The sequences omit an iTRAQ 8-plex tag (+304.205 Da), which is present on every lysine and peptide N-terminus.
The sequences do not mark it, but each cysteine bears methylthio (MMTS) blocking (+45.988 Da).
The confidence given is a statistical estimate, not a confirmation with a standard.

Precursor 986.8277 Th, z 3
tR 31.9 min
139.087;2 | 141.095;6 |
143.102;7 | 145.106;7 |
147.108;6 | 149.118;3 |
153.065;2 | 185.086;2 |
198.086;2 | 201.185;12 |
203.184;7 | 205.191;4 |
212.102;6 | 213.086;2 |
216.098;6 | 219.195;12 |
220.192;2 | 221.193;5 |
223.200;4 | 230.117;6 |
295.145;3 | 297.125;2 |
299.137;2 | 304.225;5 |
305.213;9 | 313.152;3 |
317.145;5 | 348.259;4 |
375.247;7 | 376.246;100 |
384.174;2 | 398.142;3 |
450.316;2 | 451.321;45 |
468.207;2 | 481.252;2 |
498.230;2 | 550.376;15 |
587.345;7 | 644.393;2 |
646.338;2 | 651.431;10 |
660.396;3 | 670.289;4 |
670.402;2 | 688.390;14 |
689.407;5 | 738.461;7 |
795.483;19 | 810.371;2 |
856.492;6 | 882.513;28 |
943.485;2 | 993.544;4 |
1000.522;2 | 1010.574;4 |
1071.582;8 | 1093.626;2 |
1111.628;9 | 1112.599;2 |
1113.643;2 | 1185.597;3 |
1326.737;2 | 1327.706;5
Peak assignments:
b1: 376.246
y1: 451.321
y6: 882.513
y5: 795.483
y2: 550.376
b4: 688.390
y3: 651.431
whole tag: 305.213
y8: 1111.628
b9: 1071.582
b3: 587.345
y4: 738.461
b6: 856.492
int NT: 216.098
int PN: 212.102
int SQT: 317.145
y7: 1010.574
y7-17: 993.544
a1: 348.259
b10: 1185.597
a4: 660.396
b8: 1000.522
y8-18: 1093.626
int PASGAN: 498.230
int NT-18: 198.086
y10: 1326.737
Best hit: APNTPASGANGDGSMSQTQSGSTVK, 0.99
Calculated monoisotopic mass: 2957.4610 Da; Backbone bonds with an ion: 16 of 24; From protein: Protease 1 (P15636); Protein positions: 287-311; Observed mass: 2957.461 Da; Order not fixed by the main ion series: P2-N3, P5-A6, S7-G8, G11-M15, S16-Q17

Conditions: Biological source: Homo sapiens. Experimental condition: strain: Calu-3; material: cells. Protein digestion was performed with trypsin. Instrument of acquisition: TripleTOF 5600.